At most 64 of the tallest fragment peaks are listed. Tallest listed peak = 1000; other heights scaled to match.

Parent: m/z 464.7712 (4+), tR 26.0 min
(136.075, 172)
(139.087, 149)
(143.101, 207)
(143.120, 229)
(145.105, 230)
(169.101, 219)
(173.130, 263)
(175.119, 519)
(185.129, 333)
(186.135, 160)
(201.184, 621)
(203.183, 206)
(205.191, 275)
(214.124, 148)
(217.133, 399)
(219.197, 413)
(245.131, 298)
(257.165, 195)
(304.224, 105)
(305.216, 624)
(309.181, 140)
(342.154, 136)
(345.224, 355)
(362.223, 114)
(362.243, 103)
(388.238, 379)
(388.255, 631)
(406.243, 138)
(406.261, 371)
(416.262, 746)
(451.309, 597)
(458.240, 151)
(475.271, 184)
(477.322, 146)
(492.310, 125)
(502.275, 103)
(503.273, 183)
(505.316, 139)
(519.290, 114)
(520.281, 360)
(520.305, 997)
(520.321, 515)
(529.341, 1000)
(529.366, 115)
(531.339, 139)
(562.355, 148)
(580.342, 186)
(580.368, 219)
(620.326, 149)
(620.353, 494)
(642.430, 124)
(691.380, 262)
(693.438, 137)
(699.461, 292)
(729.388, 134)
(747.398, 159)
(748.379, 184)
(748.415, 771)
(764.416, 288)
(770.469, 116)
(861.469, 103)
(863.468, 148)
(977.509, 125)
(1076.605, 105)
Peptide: [+304.2054]-TNPFVNVSLEK[+304.2054]
P(correct): 0.99
Mods: an iTRAQ 8-plex tag on the N-terminus and an iTRAQ 8-plex tag on K11
Error: -5.8 ppm
Matched intensity: 19%
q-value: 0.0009
Measured neutral mass: 1855.056 Da
Residues the ladder does not order: P3-F4, V5-V7, E10-K11
Annotated peaks: 305.216 whole tag, 406.261 b1, 492.310 a2, 503.273 b2-NH3, 520.305 b2, 562.355 y2-H2O, 580.368 y2, 693.438 y3, 747.398 b4-NH3, 764.416 b4, 1076.605 b7

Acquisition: organism=Arachis hypogaea. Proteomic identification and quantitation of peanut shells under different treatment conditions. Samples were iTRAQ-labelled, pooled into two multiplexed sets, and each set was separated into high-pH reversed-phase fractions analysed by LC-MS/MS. Conditions of this sample: run type: fraction series; material: shell; extract: high-pH reversed-phase peptide fraction; itraq channels: mixed treatment conditions. The protease here was trypsin. Instrument used: TripleTOF 5600.